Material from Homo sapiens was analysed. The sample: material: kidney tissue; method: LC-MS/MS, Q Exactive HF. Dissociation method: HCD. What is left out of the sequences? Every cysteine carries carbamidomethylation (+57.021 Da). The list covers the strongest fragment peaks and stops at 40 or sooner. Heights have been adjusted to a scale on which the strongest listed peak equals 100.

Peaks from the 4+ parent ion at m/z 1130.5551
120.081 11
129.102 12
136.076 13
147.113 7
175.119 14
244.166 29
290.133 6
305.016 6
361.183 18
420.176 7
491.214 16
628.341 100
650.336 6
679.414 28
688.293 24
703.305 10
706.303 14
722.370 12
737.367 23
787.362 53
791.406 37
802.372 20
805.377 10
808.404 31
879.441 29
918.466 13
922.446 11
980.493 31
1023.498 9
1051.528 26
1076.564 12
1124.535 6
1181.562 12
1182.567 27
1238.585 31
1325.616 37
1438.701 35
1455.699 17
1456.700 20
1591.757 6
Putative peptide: GIHETTYNSIM(ox)KCDIDIRKDLYANNVLSGGTTMYPGIADR (prob. 0.90)
Monoisotopic mass: 4518.1618 Da | Precursor error: +6.5 ppm | Matched intensity: 41% | Bond coverage: 12 of 39 | Stretches of unproven order: G1-Y7, N8-V26, P35-I37, A38-D39
Annotated peaks:
imm. Y: 136.076
y1: 175.119
y3: 361.183
y6: 628.341
y7: 791.406
b7: 802.372
y8: 922.446
y9: 1023.498
y10: 1124.535
y11: 1181.562
y12: 1238.585
y13: 1325.616
y14: 1438.701